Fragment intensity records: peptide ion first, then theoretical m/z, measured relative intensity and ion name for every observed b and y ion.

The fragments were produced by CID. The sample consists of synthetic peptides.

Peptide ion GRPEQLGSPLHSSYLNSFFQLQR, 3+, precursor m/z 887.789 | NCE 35
303.18 4 y2
346.20 1 y5²⁺
413.21 2 b8²⁺
416.26 8 y3
440.23 5 b4
461.74 2 b9²⁺
518.28 4 b10²⁺
544.32 17 y4
568.28 7 b5
576.81 2 y9²⁺
586.81 49 b11²⁺
630.33 46 b12²⁺
658.34 2 y10²⁺
673.84 28 b13²⁺
681.37 9 b6
691.39 38 y5
701.86 3 y11²⁺
738.39 8 b7
745.38 2 y12²⁺
755.38 66 b14²⁺
811.92 100 b15²⁺
813.90 40 y13²⁺
825.42 34 b8
838.46 33 y6
868.94 94 b16²⁺
870.45 78 y14²⁺
912.46 27 b17²⁺
918.97 18 y15²⁺
922.47 2 b9
925.49 44 y7
962.49 10 y16²⁺
985.99 39 b18²⁺
991.00 3 y17²⁺
1035.56 64 b10
1039.53 85 y8
1047.54 5 y18²⁺
1059.52 27 b19²⁺
1111.57 5 y19²⁺
1123.55 33 b20²⁺
1152.62 57 y9
1172.62 13 b11
1176.09 2 y20²⁺
1180.10 27 b21²⁺
1224.62 27 y21²⁺
1244.12 31 b22²⁺
1259.65 5 b12
1315.68 24 y10
1402.71 31 y11
1489.74 35 y12
1509.74 1 b14
1622.83 1 b15
1626.80 3 y13

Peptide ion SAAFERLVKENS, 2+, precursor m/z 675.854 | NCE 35
220.09 1 y2
230.11 3 b3
349.14 5 y3
477.23 34 y4
487.77 3 y8²⁺
501.79 2 b9²⁺
506.22 3 b5
561.30 10 y9²⁺
566.31 35 b10²⁺
576.30 15 y5
596.82 20 y10²⁺
623.33 47 b11²⁺
632.34 23 y11²⁺
662.33 8 b6
689.38 2 y6
775.41 16 b7
845.48 10 y7
874.48 100 b8
974.53 8 y8
1002.57 49 b9
1121.59 5 y9
1131.62 10 b10
1192.63 2 y10

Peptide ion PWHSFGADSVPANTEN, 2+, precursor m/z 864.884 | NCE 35
421.20 1 b3
477.19 3 y4
626.79 7 b12²⁺
645.28 83 y6
655.30 2 b5
683.81 2 b13²⁺
712.32 2 b6
734.34 2 b14²⁺
744.35 4 y7
783.36 5 b7
798.86 6 b15²⁺
831.38 3 y8
898.38 10 b8
946.41 1 y9
985.42 5 b9
1074.47 1 y11
1084.48 100 b10
1181.54 2 b11
1252.57 5 b12
1366.62 3 b13

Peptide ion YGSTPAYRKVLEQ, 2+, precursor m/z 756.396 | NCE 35
221.09 5 b2
276.12 2 y2
308.12 4 b3
389.20 7 y3
409.17 4 b4
488.27 4 y4
512.76 2 b9²⁺
552.31 44 y9²⁺
562.30 10 b10²⁺
577.26 2 b6
602.84 17 y10²⁺
616.37 8 y5
618.84 13 b11²⁺
646.35 21 y11²⁺
674.86 31 y12²⁺
683.36 85 b12²⁺
740.33 3 b7
772.47 14 y6
896.43 8 b8
935.53 13 y7
1006.57 8 y8
1024.52 13 b9
1103.62 100 y9
1123.59 40 b10
1204.67 2 y10
1236.67 30 b11
1291.70 2 y11
1348.72 2 y12
1365.72 12 b12

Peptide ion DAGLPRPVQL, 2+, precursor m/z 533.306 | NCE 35
187.07 4 b2
244.09 24 b3
355.22 2 y6²⁺
357.18 45 b4
411.76 1 y7²⁺
440.27 4 y8²⁺
456.28 3 y4
467.76 21 b9²⁺
610.33 4 b6
709.44 100 y6
806.45 4 b8
879.54 3 y8
934.51 3 b9

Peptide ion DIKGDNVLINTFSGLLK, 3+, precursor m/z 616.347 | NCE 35
229.12 2 b2
260.20 8 y2
357.21 13 b3
371.69 17 b7²⁺
373.28 3 y3
383.23 3 y7²⁺
414.23 9 b4
428.23 55 b8²⁺
430.30 20 y4
440.25 14 y8²⁺
484.77 73 b9²⁺
496.79 23 y9²⁺
517.33 35 y5
529.26 2 b5
541.80 24 b10²⁺
553.33 23 y10²⁺
592.32 40 b11²⁺
643.30 14 b6
664.40 53 y6
665.85 37 b12²⁺
709.37 11 b13²⁺
737.88 5 b14²⁺
742.37 90 b7
745.91 2 y14²⁺
765.45 30 y7
794.42 24 b15²⁺
809.96 4 y15²⁺
850.96 37 b16²⁺
855.46 100 b8
879.49 90 y8
968.54 18 b9
992.58 36 y9
1082.58 5 b10
1105.66 4 y10

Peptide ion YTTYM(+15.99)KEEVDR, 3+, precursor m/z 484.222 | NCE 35
175.12 2 y1
265.12 10 b2
290.15 1 y2
388.20 1 y6²⁺
389.21 4 y3
402.68 6 b6²⁺
461.72 6 y7²⁺
467.20 12 b7²⁺
518.26 3 y4
531.73 2 b8²⁺
543.25 12 y8²⁺
593.77 100 y9²⁺
644.30 13 y10²⁺
647.30 1 y5